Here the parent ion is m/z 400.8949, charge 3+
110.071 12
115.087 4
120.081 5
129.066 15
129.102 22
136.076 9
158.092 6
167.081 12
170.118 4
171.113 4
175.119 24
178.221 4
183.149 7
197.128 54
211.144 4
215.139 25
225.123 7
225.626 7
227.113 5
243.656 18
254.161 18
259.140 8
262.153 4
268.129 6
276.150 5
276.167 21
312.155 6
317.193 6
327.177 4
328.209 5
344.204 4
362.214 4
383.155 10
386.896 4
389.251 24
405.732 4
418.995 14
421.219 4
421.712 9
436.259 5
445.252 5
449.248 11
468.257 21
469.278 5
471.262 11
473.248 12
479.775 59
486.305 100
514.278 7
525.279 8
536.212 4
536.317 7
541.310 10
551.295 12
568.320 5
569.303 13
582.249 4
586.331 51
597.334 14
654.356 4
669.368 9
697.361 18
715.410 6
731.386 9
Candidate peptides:
  EISRTQPLTR	very high
PTMs: none; Monoisotopic mass: 1199.6622 Da; Precursor mass error: +0.5 ppm; Intensity explained: 51%; Cleavages seen: 8 of 9; Species: Homo sapiens; Measured neutral mass: 1199.663 Da
Assigned peaks: 158.092 is y1-NH3; 175.119 is y1; 183.149 is internal-PL-CO; 211.144 is internal-PL; 215.139 is a2; 225.123 is b2-H2O; 243.656 is y4++; 259.140 is y2-NH3; 276.167 is y2; 312.155 is b3-H2O; 389.251 is y3; 436.259 is y7++; 468.257 is b4-H2O; 469.278 is y4-NH3; 471.262 is y8-NH3++; 473.248 is internal-SRTQ; 479.775 is y8++; 486.305 is y4; 536.317 is y9++; 569.303 is b5-H2O; 597.334 is y5-NH3; 697.361 is b6-H2O; 715.410 is y6

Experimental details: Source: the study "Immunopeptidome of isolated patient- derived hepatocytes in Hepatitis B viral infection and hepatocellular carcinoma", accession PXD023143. The sample was prepared from Homo sapiens. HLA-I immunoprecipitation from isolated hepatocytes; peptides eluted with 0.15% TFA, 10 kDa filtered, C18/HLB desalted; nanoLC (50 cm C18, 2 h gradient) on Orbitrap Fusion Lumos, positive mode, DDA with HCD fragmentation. Peptides analyzed as is, no protease digest. The mass spectrometer used was Orbitrap Fusion Lumos, with HCD as the fragmentation method.